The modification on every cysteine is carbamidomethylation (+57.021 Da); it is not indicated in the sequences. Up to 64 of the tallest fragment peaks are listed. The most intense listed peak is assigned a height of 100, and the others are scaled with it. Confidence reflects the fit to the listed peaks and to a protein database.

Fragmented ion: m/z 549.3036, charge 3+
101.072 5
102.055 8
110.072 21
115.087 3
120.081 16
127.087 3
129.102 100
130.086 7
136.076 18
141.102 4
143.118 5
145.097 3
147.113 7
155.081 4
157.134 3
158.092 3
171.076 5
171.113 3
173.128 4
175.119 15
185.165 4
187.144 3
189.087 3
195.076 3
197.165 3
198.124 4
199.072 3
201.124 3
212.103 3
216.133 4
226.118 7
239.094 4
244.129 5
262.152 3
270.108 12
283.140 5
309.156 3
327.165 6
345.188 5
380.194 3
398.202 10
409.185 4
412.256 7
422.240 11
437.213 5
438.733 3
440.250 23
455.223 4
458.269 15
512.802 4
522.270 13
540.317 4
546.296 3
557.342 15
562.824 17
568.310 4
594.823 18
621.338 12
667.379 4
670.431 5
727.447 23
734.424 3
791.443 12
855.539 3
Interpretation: ESKLPGDKGLVLM[+15.9949]SR
Posterior probability: 99%
Modified residues: oxidation on M13; Theoretical neutral mass: 1644.8869 Da; Matched intensity: 43%; Species: Homo sapiens; Neutral mass: 1644.889 Da
Marked peaks: a1 = 102.055, y1-NH3 = 158.092, y1 = 175.119, a2 = 189.087, b2-H2O = 199.072, y2 = 262.152, internal PGD = 270.108, b3-H2O = 327.165, y3-CH4SO = 345.188, internal PGDK = 398.202, y3 = 409.185, b4-H2O = 440.250, internal PGDKG = 455.223, y4-CH4SO = 458.269, y4 = 522.270, y10++ = 546.296, y5-CH4SO = 557.342, b11++ = 562.824, internal PGDKGL = 568.310, y11++ = 594.823, y5 = 621.338, y7-CH4SO = 727.447, y6 = 734.424, y7 = 791.443, y8-CH4SO = 855.539

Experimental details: Species of origin: Homo sapiens. The study asks whether the functional state of cancer-associated fibroblasts can be read from breast tumor tissue proteomes by comparing them with reference proteomes of primary mammary fibroblasts (quiescent, TGFβ- or IL-1β-treated) and a breast carcinoma cell line. This dataset holds the tumor-distant biopsy sections from three breast adenocarcinoma patients, with runs numbered 1 to 8 per patient and each run injected twice. Conditions of this sample: material: breast tissue section, tumor-distant; clinical group: breast adenocarcinoma; method: label-free LC-MS/MS, Q Exactive. The digesting enzyme was trypsin. MS2 fragmentation method: HCD.